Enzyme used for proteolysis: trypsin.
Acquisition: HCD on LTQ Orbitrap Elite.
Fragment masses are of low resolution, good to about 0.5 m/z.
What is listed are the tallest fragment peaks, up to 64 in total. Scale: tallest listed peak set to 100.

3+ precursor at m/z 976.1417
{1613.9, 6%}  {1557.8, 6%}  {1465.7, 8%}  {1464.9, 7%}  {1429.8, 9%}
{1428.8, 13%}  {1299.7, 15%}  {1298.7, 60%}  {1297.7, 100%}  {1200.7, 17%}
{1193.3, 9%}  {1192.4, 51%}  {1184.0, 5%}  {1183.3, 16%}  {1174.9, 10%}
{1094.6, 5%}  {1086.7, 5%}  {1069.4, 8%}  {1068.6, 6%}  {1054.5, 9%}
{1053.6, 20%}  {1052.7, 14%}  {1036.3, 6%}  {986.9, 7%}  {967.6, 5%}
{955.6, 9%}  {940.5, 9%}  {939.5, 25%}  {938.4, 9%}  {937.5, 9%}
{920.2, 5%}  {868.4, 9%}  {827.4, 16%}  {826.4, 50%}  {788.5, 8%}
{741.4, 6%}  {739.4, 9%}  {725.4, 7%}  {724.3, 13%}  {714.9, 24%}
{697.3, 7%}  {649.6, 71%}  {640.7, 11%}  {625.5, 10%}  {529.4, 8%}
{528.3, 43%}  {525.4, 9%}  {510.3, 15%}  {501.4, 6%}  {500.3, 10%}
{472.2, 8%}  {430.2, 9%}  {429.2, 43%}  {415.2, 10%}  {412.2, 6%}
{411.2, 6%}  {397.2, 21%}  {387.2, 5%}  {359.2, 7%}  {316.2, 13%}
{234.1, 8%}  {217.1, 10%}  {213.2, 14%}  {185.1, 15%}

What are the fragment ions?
[(1297.7, "y11"), (649.6, "y11²⁺"), (1298.7, "y11+i"), (826.4, "y7"), (528.3, "b5"), (429.2, "b4"), (939.5, "y8 or b9"), (397.2, "y3"), (1053.6, "y9"), (1200.7, "y10"), (827.4, "y7+i"), (185.1, "a2"), (510.3, "y4"), (213.2, "b2"), (1052.7, "b10"), (724.3, "b7"), (217.1, "y2-NH3"), (625.5, "b6 or y5"), (500.3, "a5"), (937.5, "b18²⁺"), (739.4, "y6"), (1054.5, "y9+i"), (430.2, "b4+i"), (529.4, "b5+i"), (234.1, "y2"), (1465.7, "b15-NH3"), (725.4, "b7+i"), (411.2, "b4-H2O"), (1094.6, "b21²⁺")]

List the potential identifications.
IVTDVPVTNIGDNGSM[+15.9949]PFNISNDIYSK
Match confidence: 0.98

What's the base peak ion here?
The signal at m/z 1297.7 corresponds to y11, namely the last 11 residues (PFNISNDIYSK), charge 1+.

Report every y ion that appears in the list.
y2, y3, y4, y6, y7, y9, y10 and y11.

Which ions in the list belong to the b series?
b2, b4, b5, b7, b10, b18 and b21.